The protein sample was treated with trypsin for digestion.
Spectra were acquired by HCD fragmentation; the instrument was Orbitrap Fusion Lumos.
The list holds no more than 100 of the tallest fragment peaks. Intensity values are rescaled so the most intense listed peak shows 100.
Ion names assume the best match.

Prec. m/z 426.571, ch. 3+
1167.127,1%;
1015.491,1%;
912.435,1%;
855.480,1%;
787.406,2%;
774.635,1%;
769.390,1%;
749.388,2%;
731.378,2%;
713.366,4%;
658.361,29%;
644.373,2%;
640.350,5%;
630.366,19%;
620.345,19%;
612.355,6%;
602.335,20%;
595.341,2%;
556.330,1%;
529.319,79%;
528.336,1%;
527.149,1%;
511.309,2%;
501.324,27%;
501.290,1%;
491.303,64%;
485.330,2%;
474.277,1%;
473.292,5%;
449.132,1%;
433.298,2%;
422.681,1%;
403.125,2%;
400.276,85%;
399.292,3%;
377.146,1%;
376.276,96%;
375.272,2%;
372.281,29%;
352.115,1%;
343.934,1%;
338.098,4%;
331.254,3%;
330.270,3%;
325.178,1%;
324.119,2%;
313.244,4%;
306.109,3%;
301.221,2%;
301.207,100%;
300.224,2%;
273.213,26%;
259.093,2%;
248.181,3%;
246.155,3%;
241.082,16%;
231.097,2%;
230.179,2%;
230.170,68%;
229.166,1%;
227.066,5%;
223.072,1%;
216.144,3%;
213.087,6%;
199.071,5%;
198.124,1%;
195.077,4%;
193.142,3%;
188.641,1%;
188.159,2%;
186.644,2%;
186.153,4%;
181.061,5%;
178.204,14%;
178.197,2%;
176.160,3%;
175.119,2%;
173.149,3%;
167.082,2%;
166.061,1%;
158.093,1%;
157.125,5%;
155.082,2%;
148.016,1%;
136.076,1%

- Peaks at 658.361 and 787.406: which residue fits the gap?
  They sit 129.045 apart, and that matches glutamate (E) (residue mass 129.043).

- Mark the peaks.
  376.28 (y1 +K[TMT6plex]), 188.64 (y1^2), 491.30 (y2 +D), 246.16 (y2^2), 620.35 (y3 +E), 749.39 (y4 +E), 301.21 (b1 +[TMT6plex]-A), 400.28 (b2 +V), 529.32 (b3 +E), 658.36 (b4 +E), 787.41 (b5 +E), 473.29 (y2-18), 474.28 (y2-17), 602.34 (y3-18), 731.38 (y4-18), 511.31 (b3-18), 640.35 (b4-18), 769.39 (b5-18), 273.21 (a1), 372.28 (a2), 501.32 (a3), 630.37 (a4), 231.10 (internal-EE-28), 241.08 (internal-EE-18), 259.09 (internal-EE), 230.17 (tag ion)

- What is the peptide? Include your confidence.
  1. [TMT6plex]-AVEEEDK[TMT6plex] 99%